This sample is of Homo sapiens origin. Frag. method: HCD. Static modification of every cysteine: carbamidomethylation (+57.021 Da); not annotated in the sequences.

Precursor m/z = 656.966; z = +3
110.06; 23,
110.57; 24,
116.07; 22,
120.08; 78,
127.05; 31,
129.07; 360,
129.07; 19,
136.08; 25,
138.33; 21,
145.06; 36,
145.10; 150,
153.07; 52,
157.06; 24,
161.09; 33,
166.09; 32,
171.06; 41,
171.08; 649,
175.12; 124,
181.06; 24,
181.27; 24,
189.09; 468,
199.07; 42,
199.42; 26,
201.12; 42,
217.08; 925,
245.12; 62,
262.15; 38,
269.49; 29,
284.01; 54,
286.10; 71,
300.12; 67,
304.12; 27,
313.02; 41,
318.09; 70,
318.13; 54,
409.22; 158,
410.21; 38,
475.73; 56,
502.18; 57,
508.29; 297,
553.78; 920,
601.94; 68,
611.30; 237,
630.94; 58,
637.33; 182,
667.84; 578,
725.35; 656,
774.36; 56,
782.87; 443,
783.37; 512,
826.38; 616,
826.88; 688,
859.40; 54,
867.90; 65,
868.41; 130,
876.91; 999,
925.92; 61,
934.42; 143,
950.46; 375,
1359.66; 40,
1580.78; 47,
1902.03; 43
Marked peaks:
ion	m/z
immonium F	120.08
y1	175.12
a2	189.09
b2-H2O	199.07
b2	217.08
y2-NH3	245.12
y2	262.15
b3-H2O	300.12
SDD internal	318.09
b3	318.13
y3	409.22
y8++	475.73
b5-H2O	502.18
y4	508.29
y9++	553.78
y10++	611.30
y5	637.33
y11++	667.84
y12++	725.35
y13-NH3++	774.36
y13++	782.87
y13++ iso1	783.37
y14++	826.38
y14++ iso1	826.88
y15-H2O++	867.90
y15-H2O++ iso1	868.41
y15++	876.91
y16-NH3++	925.92
y16++	934.42
y8	950.46
Interpretation: TDTSDDLDRPSEEVFSR
Match confidence: confident
Also possible: nothing close
Formula: C80H125N23O35; Cleavages seen: 14 of 16; From protein: Reticulophagy regulator 1 (RETREG1, Q9H6L5); Measured neutral mass: 1967.876 Da; Order taken from the database: P10-E12